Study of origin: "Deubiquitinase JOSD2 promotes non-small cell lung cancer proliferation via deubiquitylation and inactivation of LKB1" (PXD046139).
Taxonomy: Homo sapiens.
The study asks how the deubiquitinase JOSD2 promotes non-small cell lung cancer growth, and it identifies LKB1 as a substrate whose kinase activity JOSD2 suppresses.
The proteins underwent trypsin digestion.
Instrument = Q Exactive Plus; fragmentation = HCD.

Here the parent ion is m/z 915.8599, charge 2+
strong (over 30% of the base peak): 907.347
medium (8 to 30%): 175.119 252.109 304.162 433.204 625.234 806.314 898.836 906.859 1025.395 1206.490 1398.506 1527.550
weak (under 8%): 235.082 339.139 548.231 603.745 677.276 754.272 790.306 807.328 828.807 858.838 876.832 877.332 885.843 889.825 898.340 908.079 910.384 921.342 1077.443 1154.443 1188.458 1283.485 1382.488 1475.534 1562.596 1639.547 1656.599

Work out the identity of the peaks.
175.119: y1 +R, 304.162: y2 +E, 433.204: y3 +E, 548.231: y4 +D, 677.276: y5 +E, 806.314: y6 +E, 921.342: y7 +D, 1077.443: y8 +R, 1206.490: y9 +E, 603.745: y9²⁺, 790.306: y13²⁺, 858.838: y14²⁺ +H, 252.109: b2 +NH, 339.139: b3 +S, 625.234: b6 +GND, 754.272: b7 +E, 910.384: b8 +R, 1025.395: b9 +D, 1154.443: b10 +E, 1283.485: b11 +E, 1398.506: b12 +D, 1527.550: b13 +E, 1656.599: b14 +E, 828.807: b14²⁺, 1475.534: y12-NH3, 1562.596: y13-NH3, 235.082: b2-NH3, 906.859: prec-H2O²⁺, 907.347: prec-NH3²⁺

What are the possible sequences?
  NHSGNDERDEEDEER	99%

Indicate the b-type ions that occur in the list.
b2, b3, b6, b7, b8, b9, b10, b11, b12, b13 and b14.

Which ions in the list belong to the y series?
y1, y2, y3, y4, y5, y6, y7, y8, y9, y13 and y14.

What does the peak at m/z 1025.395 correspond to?
The peak at m/z 1025.395 is b9: the first 9 residues (NHSGNDERD), charge 1+.

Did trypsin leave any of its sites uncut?
1, after R8.